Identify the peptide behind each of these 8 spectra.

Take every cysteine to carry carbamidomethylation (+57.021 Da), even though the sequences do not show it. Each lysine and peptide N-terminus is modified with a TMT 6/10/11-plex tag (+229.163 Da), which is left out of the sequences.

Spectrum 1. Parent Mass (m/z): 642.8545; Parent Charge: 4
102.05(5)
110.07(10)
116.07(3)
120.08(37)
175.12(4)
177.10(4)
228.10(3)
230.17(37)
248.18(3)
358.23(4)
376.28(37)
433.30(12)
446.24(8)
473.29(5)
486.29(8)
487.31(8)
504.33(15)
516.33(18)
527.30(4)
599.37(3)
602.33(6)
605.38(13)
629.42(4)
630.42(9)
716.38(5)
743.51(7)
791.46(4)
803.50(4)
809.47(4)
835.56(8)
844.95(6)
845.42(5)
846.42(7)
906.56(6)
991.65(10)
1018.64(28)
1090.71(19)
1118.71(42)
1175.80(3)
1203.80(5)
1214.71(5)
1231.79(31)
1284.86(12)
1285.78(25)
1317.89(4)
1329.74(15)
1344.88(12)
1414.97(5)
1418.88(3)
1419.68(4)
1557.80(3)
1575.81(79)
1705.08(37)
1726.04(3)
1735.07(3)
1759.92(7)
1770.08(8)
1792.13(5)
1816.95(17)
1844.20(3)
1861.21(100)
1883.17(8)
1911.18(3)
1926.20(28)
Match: QQLEEKDMDIAGFTQK
ID confidence: firm
Alternatives: none close
Formula: C104[13C]12H189N24[15N]3O35S
Share of listed intensity explained: 37%
Precursor neutral mass: 2567.389 Da
Residues whose order the peaks leave open: E4-K6, M8-D9
Ion assignments: 376.28 [y(1)] | 504.33 [y(2)] | 605.38 [y(3)] | 809.47 [y(5)] | 358.23 [b(1)] | 486.29 [b(2)] | 599.37 [b(3)] | 1214.71 [b(6)] | 1329.74 [b(7)] | 1575.81 [b(9)] | 844.95 [b(10)++] | 1759.92 [b(11)] | 1816.95 [b(12)] | 487.31 [y(2)-NH3] | 791.46 [y(5)-H2O] | 1557.80 [b(9)-H2O] | 602.33 [int EKD] | 102.05 [immonium E] | 120.08 [immonium F] | 230.17 [whole tag]

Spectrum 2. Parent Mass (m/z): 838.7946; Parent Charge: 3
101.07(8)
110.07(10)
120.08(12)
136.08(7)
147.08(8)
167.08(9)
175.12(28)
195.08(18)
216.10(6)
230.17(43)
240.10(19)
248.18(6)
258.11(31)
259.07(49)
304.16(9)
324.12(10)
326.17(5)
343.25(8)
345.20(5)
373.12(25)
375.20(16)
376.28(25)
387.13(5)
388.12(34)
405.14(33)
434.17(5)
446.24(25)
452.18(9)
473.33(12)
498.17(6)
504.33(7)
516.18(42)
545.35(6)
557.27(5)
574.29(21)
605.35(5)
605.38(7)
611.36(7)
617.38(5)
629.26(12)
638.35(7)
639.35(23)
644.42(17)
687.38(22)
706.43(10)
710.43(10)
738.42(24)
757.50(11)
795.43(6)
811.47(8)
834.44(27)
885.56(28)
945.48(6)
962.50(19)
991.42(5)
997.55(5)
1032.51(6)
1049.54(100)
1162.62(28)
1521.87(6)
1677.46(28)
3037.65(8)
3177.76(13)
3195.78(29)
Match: ITTVLQPCDLFYQTTQK
ID confidence: good
Alternatives: none close
Formula: C108[13C]8H186N24[15N]2O33S
Share of listed intensity explained: 18%
Precursor neutral mass: 2513.362 Da
Residues whose order the peaks leave open: P7-F11, Y12-Q13
Ion assignments: 376.28 [y(1)] | 504.33 [y(2)] | 605.38 [y(3)] | 706.43 [y(4)] | 997.55 [y(6)] | 343.25 [b(1)] | 545.35 [b(3)] | 644.42 [b(4)] | 757.50 [b(5)] | 885.56 [b(6)] | 101.07 [immonium Q] | 120.08 [immonium F] | 136.08 [immonium Y] | 230.17 [whole tag]

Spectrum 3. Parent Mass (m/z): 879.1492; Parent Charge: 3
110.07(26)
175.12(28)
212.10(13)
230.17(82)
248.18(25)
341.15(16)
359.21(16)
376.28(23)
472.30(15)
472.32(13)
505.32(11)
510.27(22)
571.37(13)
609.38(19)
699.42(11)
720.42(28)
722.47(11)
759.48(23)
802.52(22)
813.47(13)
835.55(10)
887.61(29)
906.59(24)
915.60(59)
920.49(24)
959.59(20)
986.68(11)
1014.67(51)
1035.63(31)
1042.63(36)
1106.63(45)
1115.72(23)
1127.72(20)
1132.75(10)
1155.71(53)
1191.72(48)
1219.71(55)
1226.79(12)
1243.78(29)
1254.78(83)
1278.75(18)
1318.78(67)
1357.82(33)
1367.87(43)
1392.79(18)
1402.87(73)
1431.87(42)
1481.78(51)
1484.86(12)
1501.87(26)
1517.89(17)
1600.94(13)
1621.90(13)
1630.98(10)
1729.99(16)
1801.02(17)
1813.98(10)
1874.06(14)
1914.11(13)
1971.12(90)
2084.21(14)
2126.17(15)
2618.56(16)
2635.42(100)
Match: ELVQNLLDGKIEAEDFTSR
ID confidence: good
Alternatives: none close
Formula: C110[13C]8H193N27[15N]2O38
Share of listed intensity explained: 14%
Precursor neutral mass: 2634.426 Da
Residues whose order the peaks leave open: L6-D8, G9-D15, F16-S18
Ion assignments: 175.12 [y(1)] | 510.27 [y(4)] | 1481.78 [y(11)] | 359.21 [b(1)] | 472.30 [b(2)] | 571.37 [b(3)] | 699.42 [b(4)] | 813.47 [b(5)] | 2126.17 [b(15)] | 230.17 [whole tag]

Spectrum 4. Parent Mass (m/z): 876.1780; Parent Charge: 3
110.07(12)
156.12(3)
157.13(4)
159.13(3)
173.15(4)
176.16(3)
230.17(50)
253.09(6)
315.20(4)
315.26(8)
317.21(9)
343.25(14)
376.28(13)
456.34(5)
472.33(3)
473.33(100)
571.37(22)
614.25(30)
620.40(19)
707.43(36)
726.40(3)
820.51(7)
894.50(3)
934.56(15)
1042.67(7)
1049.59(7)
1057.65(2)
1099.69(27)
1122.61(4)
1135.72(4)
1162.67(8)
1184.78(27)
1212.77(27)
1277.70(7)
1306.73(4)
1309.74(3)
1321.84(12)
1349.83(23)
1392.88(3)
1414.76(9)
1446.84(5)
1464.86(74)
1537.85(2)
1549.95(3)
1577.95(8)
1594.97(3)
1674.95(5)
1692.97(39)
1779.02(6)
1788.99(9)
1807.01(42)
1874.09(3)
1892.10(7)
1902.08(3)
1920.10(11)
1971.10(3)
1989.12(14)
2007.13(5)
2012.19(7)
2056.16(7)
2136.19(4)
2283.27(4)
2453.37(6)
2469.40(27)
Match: IIDKNGIHDLDNISFPK
ID confidence: firm
Alternatives: none close
Formula: C111[13C]12H199N26[15N]3O33
Share of listed intensity explained: 83%
Precursor neutral mass: 2625.512 Da
Residues whose order the peaks leave open: K4-N5
Ion assignments: 376.28 [y(1)] | 473.33 [y(2)] | 620.40 [y(3)] | 707.43 [y(4)] | 820.51 [y(5)] | 934.56 [y(6)] | 1049.59 [y(7)] | 1162.67 [y(8)] | 1277.70 [y(9)] | 1414.76 [y(10)] | 2056.16 [y(14)] | 343.25 [b(1)] | 456.34 [b(2)] | 571.37 [b(3)] | 1042.67 [b(5)] | 1099.69 [b(6)] | 1212.77 [b(7)] | 1349.83 [b(8)] | 1464.86 [b(9)] | 1577.95 [b(10)] | 1692.97 [b(11)] | 1807.01 [b(12)] | 1920.10 [b(13)] | 2007.13 [b(14)] | 1446.84 [b(9)-H2O] | 1674.95 [b(11)-H2O] | 1788.99 [b(12)-H2O] | 1902.08 [b(13)-H2O] | 1989.12 [b(14)-H2O] | 2136.19 [b(15)-H2O] | 315.26 [a(1)] | 1184.78 [a(7)] | 1321.84 [a(8)] | 1549.95 [a(10)] | 1779.02 [a(12)] | 1892.10 [a(13)] | 253.09 [int HD] | 110.07 [immonium H] | 230.17 [whole tag]

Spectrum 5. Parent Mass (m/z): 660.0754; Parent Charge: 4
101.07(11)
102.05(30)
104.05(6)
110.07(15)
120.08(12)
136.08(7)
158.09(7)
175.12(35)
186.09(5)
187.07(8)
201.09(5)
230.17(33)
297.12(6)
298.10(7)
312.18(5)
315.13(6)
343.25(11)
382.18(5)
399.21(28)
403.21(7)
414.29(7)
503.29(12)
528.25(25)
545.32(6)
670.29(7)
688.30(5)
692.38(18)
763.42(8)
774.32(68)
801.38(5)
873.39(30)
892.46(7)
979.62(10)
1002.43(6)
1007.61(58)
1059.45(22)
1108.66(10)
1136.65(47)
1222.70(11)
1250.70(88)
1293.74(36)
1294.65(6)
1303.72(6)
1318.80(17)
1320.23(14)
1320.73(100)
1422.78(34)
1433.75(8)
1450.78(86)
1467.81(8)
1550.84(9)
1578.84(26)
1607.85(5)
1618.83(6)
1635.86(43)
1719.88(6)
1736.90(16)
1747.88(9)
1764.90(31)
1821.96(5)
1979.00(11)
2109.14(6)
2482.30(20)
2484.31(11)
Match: LCFKENAEQGEVDMESHR
ID confidence: firm
Alternatives: none close
Formula: C105[13C]8H179N29[15N]2O37S2
Share of listed intensity explained: 74%
Precursor neutral mass: 2636.272 Da
Residues whose order the peaks leave open: F3-K4, A7-E8
Ion assignments: 175.12 [y(1)] | 312.18 [y(2)] | 399.21 [y(3)] | 528.25 [y(4)] | 774.32 [y(6)] | 873.39 [y(7)] | 1002.43 [y(8)] | 1059.45 [y(9)] | 343.25 [b(1)] | 503.29 [b(2)] | 1007.61 [b(4)] | 1136.65 [b(5)] | 1250.70 [b(6)] | 1450.78 [b(8)] | 1578.84 [b(9)] | 1635.86 [b(10)] | 1764.90 [b(11)] | 1979.00 [b(13)] | 158.09 [y(1)-NH3] | 382.18 [y(3)-NH3] | 1303.72 [b(7)-H2O] | 1433.75 [b(8)-NH3] | 1618.83 [b(10)-NH3] | 1747.88 [b(11)-NH3] | 979.62 [a(4)] | 1108.66 [a(5)] | 1222.70 [a(6)] | 1422.78 [a(8)] | 1550.84 [a(9)] | 1607.85 [a(10)] | 1736.90 [a(11)] | 186.09 [int NA] | 187.07 [int GE] | 201.09 [int AE] | 297.12 [int ENA-H2O] | 315.13 [int ENA] | 101.07 [immonium Q] | 102.05 [immonium E] | 104.05 [immonium M] | 110.07 [immonium H] | 120.08 [immonium F] | 230.17 [whole tag]

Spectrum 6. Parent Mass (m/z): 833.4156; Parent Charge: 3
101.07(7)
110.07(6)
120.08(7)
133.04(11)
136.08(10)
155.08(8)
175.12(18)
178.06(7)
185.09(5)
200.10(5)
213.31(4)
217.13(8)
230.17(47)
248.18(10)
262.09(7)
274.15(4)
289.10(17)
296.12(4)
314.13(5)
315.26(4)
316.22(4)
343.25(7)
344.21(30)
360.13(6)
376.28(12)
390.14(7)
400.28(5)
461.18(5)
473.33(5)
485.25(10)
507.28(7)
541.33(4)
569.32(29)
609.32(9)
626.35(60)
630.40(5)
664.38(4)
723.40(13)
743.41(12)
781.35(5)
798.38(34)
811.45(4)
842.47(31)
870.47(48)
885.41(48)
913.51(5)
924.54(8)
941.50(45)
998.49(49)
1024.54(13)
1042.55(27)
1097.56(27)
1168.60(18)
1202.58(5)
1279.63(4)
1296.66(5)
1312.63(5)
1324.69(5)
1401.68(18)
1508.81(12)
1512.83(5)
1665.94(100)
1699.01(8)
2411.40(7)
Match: NPQGPFATCQAVLSPSEYFR
ID confidence: firm
Alternatives: none close
Formula: C109[13C]4H169N28[15N]O33S
Share of listed intensity explained: 74%
Precursor neutral mass: 2497.225 Da
Residues whose order the peaks leave open: P2-Q3, P15-E17, Y18-F19
Ion assignments: 175.12 [y(1)] | 485.25 [y(3)] | 798.38 [y(6)] | 885.41 [y(7)] | 998.49 [y(8)] | 1097.56 [y(9)] | 1168.60 [y(10)] | 1296.66 [y(11)] | 344.21 [b(1)] | 569.32 [b(3)] | 626.35 [b(4)] | 723.40 [b(5)] | 870.47 [b(6)] | 941.50 [b(7)] | 1042.55 [b(8)] | 1202.58 [b(9)] | 1401.68 [b(11)] | 781.35 [y(6)-NH3] | 1279.63 [y(11)-NH3] | 609.32 [b(4)-NH3] | 1024.54 [b(8)-H2O] | 1312.63 [b(10)-H2O] | 316.22 [a(1)] | 541.33 [a(3)] | 842.47 [a(6)] | 913.51 [a(7)] | 155.08 [int GP] | 185.09 [int SP] | 200.10 [int QA] | 262.09 [int TC] | 289.10 [int CQ] | 296.12 [int PSE-H2O] | 314.13 [int PSE] | 360.13 [int CQA] | 390.14 [int TCQ] | 461.18 [int ATCQ] | 101.07 [immonium Q] | 120.08 [immonium F] | 133.04 [immonium C(cam)] | 136.08 [immonium Y] | 230.17 [whole tag]

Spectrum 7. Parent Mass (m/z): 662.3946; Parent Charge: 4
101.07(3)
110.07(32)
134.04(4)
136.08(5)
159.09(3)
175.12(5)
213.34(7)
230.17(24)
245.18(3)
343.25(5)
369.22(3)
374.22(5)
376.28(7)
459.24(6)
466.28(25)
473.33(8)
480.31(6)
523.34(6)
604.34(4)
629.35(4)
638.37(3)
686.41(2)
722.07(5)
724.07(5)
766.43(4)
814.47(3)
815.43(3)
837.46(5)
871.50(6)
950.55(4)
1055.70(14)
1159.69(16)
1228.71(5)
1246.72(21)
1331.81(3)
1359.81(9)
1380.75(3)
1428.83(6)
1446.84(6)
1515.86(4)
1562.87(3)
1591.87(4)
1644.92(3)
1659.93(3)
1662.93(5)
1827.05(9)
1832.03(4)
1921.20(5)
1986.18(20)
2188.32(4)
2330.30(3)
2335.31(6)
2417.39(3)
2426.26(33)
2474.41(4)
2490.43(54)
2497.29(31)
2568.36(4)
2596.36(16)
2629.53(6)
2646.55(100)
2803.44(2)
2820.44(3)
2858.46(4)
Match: NDLGWYQQKPGKAPK
ID confidence: good
Alternatives: none close
Formula: C111[13C]16H200N26[15N]4O30
Share of listed intensity explained: 30%
Precursor neutral mass: 2645.549 Da
Residues whose order the peaks leave open: N1-D2, L3-G4, Y6-K9, P10-A13
Ion assignments: 376.28 [y(1)] | 473.33 [y(2)] | 1055.70 [y(6)] | 2188.32 [y(13)] | 459.24 [b(2)] | 629.35 [b(4)] | 815.43 [b(5)] | 1591.87 [b(9)] | 2646.55 [precursor] | 101.07 [immonium Q] | 136.08 [immonium Y] | 159.09 [immonium W] | 230.17 [whole tag]

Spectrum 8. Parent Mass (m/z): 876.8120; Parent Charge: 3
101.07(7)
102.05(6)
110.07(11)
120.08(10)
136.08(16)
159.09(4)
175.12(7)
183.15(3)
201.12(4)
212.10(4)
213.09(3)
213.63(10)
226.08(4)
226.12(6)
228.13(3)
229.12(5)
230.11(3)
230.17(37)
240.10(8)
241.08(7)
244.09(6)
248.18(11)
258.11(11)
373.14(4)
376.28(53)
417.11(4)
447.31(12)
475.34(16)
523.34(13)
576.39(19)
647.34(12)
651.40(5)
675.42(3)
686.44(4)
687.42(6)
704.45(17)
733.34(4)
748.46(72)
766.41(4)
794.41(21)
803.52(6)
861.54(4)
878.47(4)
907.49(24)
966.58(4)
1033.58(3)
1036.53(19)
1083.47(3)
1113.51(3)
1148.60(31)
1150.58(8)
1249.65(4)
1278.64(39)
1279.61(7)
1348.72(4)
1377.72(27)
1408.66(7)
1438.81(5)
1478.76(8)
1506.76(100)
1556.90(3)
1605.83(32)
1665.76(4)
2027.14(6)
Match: DKMAEDEVEVYIPQFK
ID confidence: good
Alternatives: none close
Formula: C111[13C]12H193N22[15N]3O35S
Share of listed intensity explained: 34%
Precursor neutral mass: 2627.414 Da
Residues whose order the peaks leave open: D1-E5, E7-Y11
Ion assignments: 376.28 [y(1)] | 523.34 [y(2)] | 651.40 [y(3)] | 748.46 [y(4)] | 861.54 [y(5)] | 1033.58 [b(5)] | 1148.60 [b(6)] | 794.41 [b(10)-NH3++] | 101.07 [immonium Q] | 102.05 [immonium E] | 120.08 [immonium F] | 136.08 [immonium Y] | 230.17 [whole tag]

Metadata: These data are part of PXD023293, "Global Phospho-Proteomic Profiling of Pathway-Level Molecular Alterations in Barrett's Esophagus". The sample analysed here came from Homo sapiens. Protease: trypsin. Data acquired on Q Exactive HF-X. Charge deconvolution was applied to those fragments whose charge was readable.